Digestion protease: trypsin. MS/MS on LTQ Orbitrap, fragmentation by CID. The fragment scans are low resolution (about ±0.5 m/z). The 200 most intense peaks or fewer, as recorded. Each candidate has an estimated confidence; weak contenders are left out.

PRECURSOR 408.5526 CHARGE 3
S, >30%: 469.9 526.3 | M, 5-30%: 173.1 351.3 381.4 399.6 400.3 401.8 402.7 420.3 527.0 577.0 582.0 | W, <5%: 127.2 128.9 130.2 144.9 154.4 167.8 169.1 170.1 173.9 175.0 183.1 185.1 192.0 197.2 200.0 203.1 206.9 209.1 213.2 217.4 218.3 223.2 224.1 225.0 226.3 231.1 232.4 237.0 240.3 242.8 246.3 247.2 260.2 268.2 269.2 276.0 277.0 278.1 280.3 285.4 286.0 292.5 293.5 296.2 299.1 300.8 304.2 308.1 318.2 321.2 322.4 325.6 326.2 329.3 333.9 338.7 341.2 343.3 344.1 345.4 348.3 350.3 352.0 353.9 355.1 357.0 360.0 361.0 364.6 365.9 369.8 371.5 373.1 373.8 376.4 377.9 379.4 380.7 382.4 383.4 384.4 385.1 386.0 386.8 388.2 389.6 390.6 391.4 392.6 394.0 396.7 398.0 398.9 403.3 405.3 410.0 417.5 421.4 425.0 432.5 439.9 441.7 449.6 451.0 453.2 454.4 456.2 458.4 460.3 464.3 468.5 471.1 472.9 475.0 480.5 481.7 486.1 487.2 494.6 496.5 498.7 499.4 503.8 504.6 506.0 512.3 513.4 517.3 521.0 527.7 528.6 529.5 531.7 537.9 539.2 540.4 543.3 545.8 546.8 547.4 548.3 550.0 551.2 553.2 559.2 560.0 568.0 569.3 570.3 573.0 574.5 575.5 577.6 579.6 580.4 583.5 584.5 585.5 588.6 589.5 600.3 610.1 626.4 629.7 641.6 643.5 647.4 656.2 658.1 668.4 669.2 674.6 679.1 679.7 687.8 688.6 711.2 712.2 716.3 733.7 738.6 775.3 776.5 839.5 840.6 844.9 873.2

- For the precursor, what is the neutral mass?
  Neutral mass: 1222.636 Da; formula: (m/z − 1.00728) × 3.

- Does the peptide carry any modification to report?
  Yes, the peptide is modified: oxidation on M10.

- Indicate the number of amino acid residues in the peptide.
  The peptide has 12 residues.

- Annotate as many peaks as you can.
  y7++ (369.8), y8++ (420.3), y9++ (469.9), y10++ (526.3), y11++ (577.0), b2+ (173.1), b7++ (300.8), b3-H2O+ (268.2), precursor-H2O+++ (402.7)

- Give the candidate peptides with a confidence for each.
  1. ATLVTGGSSM[+15.9949]RK [99%]